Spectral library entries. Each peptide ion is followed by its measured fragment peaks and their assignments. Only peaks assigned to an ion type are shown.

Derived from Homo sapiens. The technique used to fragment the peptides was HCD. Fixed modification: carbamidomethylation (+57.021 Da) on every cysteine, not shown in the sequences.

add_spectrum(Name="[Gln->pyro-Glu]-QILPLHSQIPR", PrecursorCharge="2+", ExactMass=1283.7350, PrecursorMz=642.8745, x=[110.072,175.119,183.149,197.129,211.144,255.145,272.172,338.208,348.202,360.200,369.206,385.255,425.748,435.261,465.270,474.275,513.316,530.816,600.346,633.869,657.408,676.375,685.404,737.405,850.490,900.495,947.542,1013.577], ab=[289,88,234,64,81,98,279,72,56,112,507,54,63,112,125,1000,94,125,633,86,54,52,78,585,163,61,561,63], ann=["immonium H","y1","internal LP-CO","a2","internal LP","y2-NH3","y2","b3","internal PLH","y6-H2O^2+","y6^2+","y3","y7^2+","b4","y8-H2O^2+","y8^2+","y4","y9^2+","y5","p-H2O^2+","a6","internal PLHSQI","b6","y6","y7","b8","y8","b9"])
Conf.: very high

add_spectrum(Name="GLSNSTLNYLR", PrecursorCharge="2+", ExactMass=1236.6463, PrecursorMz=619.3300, x=[136.077,143.119,171.113,175.120,202.084,215.141,240.135,258.146,288.203,451.267,565.313,678.397,779.449,866.477,963.501,1050.520,1067.557], ab=[87,771,478,369,119,98,119,303,219,211,387,749,757,1000,108,259,712], ann=["immonium Y","a2","b2","y1","internal SN","internal TL","b3-H2O","b3","y2","y3","y4","y5","y6","y7","y8-NH3","y9-NH3","y9"])
Conf.: high